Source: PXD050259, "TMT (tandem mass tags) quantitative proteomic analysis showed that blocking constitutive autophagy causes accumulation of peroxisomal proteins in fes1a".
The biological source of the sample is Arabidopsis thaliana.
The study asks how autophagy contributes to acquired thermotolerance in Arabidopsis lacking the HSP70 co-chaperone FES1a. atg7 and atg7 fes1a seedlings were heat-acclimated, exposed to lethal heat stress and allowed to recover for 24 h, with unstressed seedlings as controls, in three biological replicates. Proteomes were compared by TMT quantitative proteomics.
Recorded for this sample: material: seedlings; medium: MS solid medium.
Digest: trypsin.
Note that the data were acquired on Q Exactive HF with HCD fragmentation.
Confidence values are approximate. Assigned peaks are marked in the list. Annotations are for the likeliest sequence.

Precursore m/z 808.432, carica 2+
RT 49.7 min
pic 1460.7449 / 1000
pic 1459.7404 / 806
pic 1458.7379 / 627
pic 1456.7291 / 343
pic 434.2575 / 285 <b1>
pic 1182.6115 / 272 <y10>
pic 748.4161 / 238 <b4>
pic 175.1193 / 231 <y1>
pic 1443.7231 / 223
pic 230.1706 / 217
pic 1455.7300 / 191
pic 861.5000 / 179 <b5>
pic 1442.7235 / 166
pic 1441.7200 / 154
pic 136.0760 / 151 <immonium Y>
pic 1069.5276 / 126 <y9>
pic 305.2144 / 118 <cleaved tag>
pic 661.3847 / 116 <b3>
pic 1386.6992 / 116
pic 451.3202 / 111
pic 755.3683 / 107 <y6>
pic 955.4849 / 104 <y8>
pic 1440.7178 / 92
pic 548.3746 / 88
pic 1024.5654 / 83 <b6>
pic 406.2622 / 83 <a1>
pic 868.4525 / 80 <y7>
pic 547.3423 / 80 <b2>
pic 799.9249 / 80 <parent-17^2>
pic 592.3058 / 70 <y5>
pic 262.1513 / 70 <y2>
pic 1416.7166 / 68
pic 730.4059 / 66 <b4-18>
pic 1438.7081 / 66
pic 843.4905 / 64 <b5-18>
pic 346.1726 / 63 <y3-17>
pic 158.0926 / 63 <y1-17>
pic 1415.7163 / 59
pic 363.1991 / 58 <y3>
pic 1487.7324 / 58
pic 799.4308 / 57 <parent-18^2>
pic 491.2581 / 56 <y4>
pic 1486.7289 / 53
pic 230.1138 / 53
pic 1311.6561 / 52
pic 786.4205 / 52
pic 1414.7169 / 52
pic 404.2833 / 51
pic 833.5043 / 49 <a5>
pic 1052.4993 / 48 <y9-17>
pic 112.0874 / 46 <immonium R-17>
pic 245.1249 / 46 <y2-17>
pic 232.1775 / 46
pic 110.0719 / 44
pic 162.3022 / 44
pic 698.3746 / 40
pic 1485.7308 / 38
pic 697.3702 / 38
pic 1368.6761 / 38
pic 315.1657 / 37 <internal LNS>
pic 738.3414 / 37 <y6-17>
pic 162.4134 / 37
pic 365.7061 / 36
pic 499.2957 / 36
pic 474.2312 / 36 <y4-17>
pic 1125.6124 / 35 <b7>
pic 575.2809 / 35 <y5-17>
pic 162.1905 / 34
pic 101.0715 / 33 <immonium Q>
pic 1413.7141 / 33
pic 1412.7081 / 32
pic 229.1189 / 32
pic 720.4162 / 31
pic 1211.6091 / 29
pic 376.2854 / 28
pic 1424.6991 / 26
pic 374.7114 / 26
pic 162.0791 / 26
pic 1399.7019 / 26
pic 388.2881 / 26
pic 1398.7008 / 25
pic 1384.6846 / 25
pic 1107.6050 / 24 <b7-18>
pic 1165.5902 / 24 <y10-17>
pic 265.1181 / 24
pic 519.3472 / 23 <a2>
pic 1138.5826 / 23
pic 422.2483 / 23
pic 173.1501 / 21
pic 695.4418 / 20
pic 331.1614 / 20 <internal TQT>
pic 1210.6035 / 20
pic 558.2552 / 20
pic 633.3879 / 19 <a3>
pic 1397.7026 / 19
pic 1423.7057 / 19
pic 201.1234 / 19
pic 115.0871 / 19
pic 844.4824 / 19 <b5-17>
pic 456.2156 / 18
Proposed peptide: [TMTpro]-ELNSIYTQTSR (confidence 99%)
Elemental formula: C63[13C]7H115N17[15N]2O24
Calculated monoisotopic mass: 1614.8538 Da
Bonds covered: 10 of 10
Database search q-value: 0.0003
Precursor neutral mass: 1614.849 Da